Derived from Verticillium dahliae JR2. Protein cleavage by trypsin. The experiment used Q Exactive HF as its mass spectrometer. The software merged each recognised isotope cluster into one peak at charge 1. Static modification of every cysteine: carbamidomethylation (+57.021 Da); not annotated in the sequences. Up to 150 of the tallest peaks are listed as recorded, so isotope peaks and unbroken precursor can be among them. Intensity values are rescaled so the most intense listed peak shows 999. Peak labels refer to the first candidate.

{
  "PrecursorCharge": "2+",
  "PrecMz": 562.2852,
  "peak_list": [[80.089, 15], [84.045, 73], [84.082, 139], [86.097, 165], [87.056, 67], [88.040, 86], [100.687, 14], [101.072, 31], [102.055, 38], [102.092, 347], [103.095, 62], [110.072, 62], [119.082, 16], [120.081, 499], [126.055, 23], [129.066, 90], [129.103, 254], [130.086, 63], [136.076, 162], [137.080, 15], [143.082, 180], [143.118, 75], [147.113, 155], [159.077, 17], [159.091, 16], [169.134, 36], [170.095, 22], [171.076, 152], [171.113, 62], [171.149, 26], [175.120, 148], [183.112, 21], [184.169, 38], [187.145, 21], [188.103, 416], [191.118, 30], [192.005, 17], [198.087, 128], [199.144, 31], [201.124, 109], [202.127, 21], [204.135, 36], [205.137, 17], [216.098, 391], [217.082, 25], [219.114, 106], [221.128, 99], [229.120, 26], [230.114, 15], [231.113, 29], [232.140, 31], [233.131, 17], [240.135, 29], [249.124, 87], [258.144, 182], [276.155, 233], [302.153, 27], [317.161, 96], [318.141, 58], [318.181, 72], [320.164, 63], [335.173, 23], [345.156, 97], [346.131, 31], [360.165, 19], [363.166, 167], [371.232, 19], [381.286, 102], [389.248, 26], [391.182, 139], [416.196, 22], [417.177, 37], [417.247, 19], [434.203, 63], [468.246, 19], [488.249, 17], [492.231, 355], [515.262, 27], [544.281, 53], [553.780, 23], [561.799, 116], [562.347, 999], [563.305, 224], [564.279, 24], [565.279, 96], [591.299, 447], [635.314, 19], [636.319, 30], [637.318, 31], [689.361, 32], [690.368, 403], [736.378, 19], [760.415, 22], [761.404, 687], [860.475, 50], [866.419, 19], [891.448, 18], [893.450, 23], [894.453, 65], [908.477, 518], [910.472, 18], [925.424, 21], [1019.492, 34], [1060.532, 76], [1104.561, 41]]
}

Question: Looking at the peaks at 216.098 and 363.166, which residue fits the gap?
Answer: The gap equals 147.068 and corresponds to phenylalanine (F), which has a residue mass of 147.068.

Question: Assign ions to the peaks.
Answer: 84.045 is immonium E-H2O; 84.082 is immonium K-NH3; 87.056 is a1; 88.040 is immonium D; 102.055 is immonium E; 120.081 is immonium F; 129.103 is y1-H2O; 130.086 is y1-NH3; 143.118 is internal-AV-CO; 147.113 is y1; 171.113 is internal-AV; 171.149 is internal-VV-CO; 183.112 is internal-VT-H2O; 188.103 is a2; 191.118 is internal-FA-CO; 198.087 is b2-H2O; 199.144 is internal-VV; 201.124 is internal-VT; 202.127 is internal-VT M+1; 216.098 is b2; 217.082 is internal-TD; 219.114 is internal-FA; 221.128 is internal-TF-CO; 231.113 is internal-TF-H2O; 249.124 is internal-TF; 258.144 is y2-H2O; 276.155 is y2; 318.181 is internal-FAV; 320.164 is internal-TFA; 335.173 is a3; 345.156 is b3-H2O; 363.166 is b3; 371.232 is internal-AVVT; 391.182 is y3; 416.196 is b4-H2O; 417.177 is b4-NH3; 417.247 is internal-FAVV; 434.203 is b4; 492.231 is y4; 515.262 is b5-H2O; 591.299 is y5; 690.368 is y6; 761.404 is y7; 891.448 is y8-NH3; 908.477 is y8

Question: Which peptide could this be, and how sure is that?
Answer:
1. NTFAVVTDEK, probability 0.99

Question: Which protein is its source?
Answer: Cystathionine beta-synthase (BJF96_g4693, A0A2J8CY50), residues 147 to 156.